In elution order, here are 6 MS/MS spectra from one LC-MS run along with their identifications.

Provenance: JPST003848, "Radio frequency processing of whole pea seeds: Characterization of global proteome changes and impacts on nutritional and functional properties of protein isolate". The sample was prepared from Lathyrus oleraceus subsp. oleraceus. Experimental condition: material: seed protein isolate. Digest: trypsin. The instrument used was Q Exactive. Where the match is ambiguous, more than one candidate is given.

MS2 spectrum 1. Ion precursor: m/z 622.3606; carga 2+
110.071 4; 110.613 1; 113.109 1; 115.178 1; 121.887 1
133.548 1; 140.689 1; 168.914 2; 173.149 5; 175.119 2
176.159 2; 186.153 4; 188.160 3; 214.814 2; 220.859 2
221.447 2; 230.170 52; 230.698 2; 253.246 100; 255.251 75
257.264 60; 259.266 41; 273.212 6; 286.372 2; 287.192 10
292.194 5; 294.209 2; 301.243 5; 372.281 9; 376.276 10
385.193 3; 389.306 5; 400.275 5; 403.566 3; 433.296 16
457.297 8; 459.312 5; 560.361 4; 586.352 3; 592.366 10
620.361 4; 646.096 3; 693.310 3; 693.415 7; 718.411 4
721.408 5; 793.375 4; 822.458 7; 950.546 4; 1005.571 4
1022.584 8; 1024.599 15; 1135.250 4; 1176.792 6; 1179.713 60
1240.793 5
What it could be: {"[TMT6plex]-GLGYTM[Oxidation]K[TMT6plex]": "fairly high, 90%"}
Precursor mass error: +1.5 ppm
Cleavages seen: 6 of 6
Protein: Water stress and hypersensitive response domain-containing protein (KIW84_020624, A0A9D4Y7M1)
Precursor neutral mass: 1242.707 Da
Matched peaks:
376.276,y1 +K[TMT6plex]
287.192,b1 +[TMT6plex]-G
400.275,b2 +L
457.297,b3 +G
620.361,b4 +Y
721.408,b5 +T
459.312,y2-CH4SO
560.361,y3-CH4SO
372.281,a2
592.366,a4
693.415,a5
230.170,intact tag

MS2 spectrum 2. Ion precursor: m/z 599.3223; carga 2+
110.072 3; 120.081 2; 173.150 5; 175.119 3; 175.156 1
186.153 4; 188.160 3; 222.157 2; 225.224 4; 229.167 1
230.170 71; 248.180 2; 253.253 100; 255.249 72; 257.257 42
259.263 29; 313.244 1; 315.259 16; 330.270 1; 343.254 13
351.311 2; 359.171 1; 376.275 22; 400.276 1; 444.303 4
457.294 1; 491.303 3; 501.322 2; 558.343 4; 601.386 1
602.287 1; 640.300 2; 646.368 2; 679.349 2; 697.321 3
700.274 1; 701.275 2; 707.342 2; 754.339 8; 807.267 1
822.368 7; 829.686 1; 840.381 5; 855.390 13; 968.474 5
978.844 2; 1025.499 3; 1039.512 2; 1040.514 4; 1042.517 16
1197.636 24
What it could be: {"[+229.1629]-ITGGC[+45.9877]DK[+229.1629]": "fairly high, 90%"}
Precursor neutral mass: 1196.630 Da
Matched peaks:
376.275,y1 +K[+229.1629]
491.303,y2 +D
640.300,y3 +C[+45.9877]
697.321,y4 +G
754.339,y5 +G
855.390,y6 +T
343.254,b1 +[+229.1629]-I
444.303,b2 +T
501.322,b3 +G
558.343,b4 +G
707.342,b5 +C[+45.9877]
822.368,b6 +D
315.259,a1
679.349,a5
1197.636,precursor
230.170,intact tag

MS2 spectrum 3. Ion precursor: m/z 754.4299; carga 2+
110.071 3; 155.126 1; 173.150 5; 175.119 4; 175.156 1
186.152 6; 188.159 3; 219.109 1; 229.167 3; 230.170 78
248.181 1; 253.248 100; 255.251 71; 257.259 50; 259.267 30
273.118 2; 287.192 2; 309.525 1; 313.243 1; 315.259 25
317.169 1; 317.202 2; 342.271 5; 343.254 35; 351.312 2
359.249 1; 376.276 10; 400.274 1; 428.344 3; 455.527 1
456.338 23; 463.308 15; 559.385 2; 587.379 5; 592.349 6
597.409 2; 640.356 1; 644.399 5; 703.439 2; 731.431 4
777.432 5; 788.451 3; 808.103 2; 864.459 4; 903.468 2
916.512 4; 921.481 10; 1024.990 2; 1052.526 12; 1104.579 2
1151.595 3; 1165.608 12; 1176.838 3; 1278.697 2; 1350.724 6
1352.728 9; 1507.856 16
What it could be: {"[TMT6plex]-ILMGSGQESK[TMT6plex]": "high, 99%"}
Precursor mass error: -1.9 ppm
Cleavages seen: 9 of 9
Protein: Soyasapogenol B glucuronide galactosyltransferase (KIW84_034061, A0A9D4Y1Q5)
Precursor neutral mass: 1506.845 Da
Matched peaks:
376.276,y1 +K[TMT6plex]
463.308,y2 +S
592.349,y3 +E
777.432,y5 +GQ
864.459,y6 +S
921.481,y7 +G
1052.526,y8 +M
1165.608,y9 +L
343.254,b1 +[TMT6plex]-I
456.338,b2 +L
587.379,b3 +M
644.399,b4 +G
731.431,b5 +S
788.451,b6 +G
916.512,b7 +Q
359.249,y1-NH3
903.468,y7-H2O
315.259,a1
428.344,a2
559.385,a3
703.439,a5
1507.856,precursor
273.118,internal SGQ
230.170,intact tag

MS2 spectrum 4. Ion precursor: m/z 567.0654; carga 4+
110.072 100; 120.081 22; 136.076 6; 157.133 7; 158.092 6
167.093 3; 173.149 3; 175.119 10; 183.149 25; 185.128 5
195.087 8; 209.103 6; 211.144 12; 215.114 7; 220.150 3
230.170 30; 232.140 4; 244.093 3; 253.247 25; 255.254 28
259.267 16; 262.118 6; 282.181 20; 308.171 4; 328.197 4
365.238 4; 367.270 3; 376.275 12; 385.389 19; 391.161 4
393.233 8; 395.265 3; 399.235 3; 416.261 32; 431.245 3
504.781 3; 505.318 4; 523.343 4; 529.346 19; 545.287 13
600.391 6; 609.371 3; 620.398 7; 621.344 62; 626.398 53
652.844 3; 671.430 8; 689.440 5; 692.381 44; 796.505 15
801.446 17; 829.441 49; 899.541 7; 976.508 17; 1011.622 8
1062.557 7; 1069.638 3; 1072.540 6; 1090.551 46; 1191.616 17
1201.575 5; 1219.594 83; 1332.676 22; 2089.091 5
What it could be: {"[TMT6plex]-YLDAHFNELHGLPIAIGR": "high, 99%"}
Precursor mass error: +2.5 ppm
Cleavages seen: 14 of 17
Protein: Plant intracellular Ras-group- LRR protein 1 (KIW84_053441, A0A9D4WV31)
Precursor neutral mass: 2264.232 Da
Matched peaks:
175.119,y1 +R
232.140,y2 +G
416.261,y4 +AI
529.346,y5 +I
626.398,y6 +P
796.505,y8 +GL
393.233,b1 +[TMT6plex]-Y
621.344,b3 +LD
692.381,b4 +A
829.441,b5 +H
976.508,b6 +F
1090.551,b7 +N
1219.594,b8 +E
1332.676,b9 +L
158.092,y1-NH3
215.114,y2-NH3
328.197,y3-NH3
399.235,y4-NH3
609.371,y6-NH3
1072.540,b7-H2O
1201.575,b8-H2O
365.238,a1
801.446,a5
1062.557,a7
157.133,internal IA-CO
167.093,internal HG-CO
183.149,internal LP-CO
185.128,internal IA
195.087,internal HG
209.103,internal AH
211.144,internal LP
244.093,internal NE
262.118,internal FN
282.181,internal PIA
308.171,internal LHG
391.161,internal FNE
395.265,internal LPIA
110.072,imm. H
120.081,imm. F
136.076,imm. Y
230.170,intact tag

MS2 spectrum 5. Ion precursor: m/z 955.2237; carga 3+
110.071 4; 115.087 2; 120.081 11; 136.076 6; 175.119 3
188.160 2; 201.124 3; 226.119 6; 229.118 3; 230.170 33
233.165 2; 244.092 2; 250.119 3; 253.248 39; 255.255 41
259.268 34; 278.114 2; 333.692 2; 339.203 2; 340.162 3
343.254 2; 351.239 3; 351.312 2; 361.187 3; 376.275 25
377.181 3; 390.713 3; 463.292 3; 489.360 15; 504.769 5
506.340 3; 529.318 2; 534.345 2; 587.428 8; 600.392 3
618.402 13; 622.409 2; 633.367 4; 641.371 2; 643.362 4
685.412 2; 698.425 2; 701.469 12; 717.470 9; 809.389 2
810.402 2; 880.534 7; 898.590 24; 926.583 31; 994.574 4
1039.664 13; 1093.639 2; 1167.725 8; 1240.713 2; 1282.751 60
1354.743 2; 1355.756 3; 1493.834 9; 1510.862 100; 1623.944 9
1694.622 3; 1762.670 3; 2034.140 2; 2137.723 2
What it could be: {"[TMT6plex]-K[TMT6plex]NPQLQDLDIFVNYVEIK[TMT6plex]": "high, 99%"}
Precursor mass error: +1.0 ppm
Cleavages seen: 16 of 17
Precursor neutral mass: 2862.649 Da
Matched peaks:
376.275,y1 +K[TMT6plex]
489.360,y2 +I
618.402,y3 +E
717.470,y4 +V
880.534,y5 +Y
994.574,y6 +N
1093.639,y7 +V
1240.713,y8 +F
587.428,b1 +[TMT6plex]-K[TMT6plex]
701.469,b2 +N
351.239,b2^2
926.583,b4 +PQ
1039.664,b5 +L
1167.725,b6 +Q
1282.751,b7 +D
698.425,b8^2 +L
1510.862,b9 +D
1623.944,b10 +I
600.392,y3-H2O
633.367,b7-NH3^2
1493.834,b9-NH3
898.590,a4
201.124,internal DL-CO
226.119,internal PQ
229.118,internal DL
244.092,internal QD
250.119,internal NY-CO
278.114,internal NY
339.203,internal PQL
340.162,internal NPQ
361.187,internal FVN
377.181,internal VNY
120.081,imm. F
136.076,imm. Y
230.170,intact tag

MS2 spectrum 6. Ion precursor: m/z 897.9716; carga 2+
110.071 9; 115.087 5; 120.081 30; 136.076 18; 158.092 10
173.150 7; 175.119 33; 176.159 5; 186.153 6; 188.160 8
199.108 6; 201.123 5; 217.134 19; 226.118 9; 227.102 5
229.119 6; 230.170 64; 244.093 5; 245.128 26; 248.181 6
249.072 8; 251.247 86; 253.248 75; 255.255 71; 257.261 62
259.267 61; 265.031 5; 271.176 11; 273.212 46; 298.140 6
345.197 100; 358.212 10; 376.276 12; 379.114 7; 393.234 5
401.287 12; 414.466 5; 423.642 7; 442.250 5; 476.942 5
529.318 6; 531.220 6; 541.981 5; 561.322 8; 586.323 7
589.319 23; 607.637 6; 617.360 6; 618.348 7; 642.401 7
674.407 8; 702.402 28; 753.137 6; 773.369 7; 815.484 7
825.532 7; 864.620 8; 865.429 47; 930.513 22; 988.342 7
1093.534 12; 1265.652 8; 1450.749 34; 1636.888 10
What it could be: {"[+229.1629]-DPFLLDC[+45.9877]VSEIIR": "fairly high, 90%"}
Protein: ATP-dependent (S)-NAD(P)H-hydrate dehydratase (KIW84_014939, A0A9D5H090)
Precursor neutral mass: 1793.929 Da
Matched peaks:
175.119,y1 +R
401.287,y3 +II
617.360,y5 +SE
865.429,y7 +C[+45.9877]V
1093.534,y9 +LD
1450.749,y12 +PFL
345.197,b1 +[+229.1629]-D
442.250,b2 +P
589.319,b3 +F
702.402,b4 +L
815.484,b5 +L
930.513,b6 +D
158.092,y1-NH3
271.176,y2-NH3
561.322,a3
674.407,a4
358.212,internal PFL
586.323,internal PFLLD
120.081,imm. F
230.170,intact tag